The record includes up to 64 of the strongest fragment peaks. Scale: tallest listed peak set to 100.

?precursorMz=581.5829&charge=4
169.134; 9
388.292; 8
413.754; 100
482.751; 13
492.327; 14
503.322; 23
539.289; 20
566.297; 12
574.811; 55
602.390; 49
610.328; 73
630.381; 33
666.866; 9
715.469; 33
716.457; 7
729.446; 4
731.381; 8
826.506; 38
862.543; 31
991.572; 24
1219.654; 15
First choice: KLLHPMDEIAAIEFLVDKLK, 99%
PTMs: none
Calculated mass: 2322.3021 Da
Precursor error: +0.2 ppm
Intensity explained: 68%
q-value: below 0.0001
From protein: Transcription termination factor Rho (rho, Q88CG7)
Protein positions: 385-404
Measured neutral mass: 2322.302 Da
Fragment annotation:
- b3-H2O(2+), 169.134
- y3, 388.292
- b8(2+), 482.751
- b4, 492.327
- y4, 503.322
- b9(2+), 539.289
- b10-NH3(2+), 566.297
- b10(2+), 574.811
- y5, 602.390
- b11(2+), 610.328
- b12(2+), 666.866
- y6, 715.469
- b13(2+), 731.381
- y7, 862.543
- y8, 991.572
- b11, 1219.654

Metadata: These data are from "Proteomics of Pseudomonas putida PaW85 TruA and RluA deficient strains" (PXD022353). Biological source: Pseudomonas putida KT2440. The sample: strain: PaW85 (KT2440 isogenic); material: whole cells; genotype: rluA deletion; medium: M9 glucose + casamino acids; time: mid-log phase. The digesting enzyme was trypsin. Measurements were performed with LTQ Orbitrap XL as the instrument.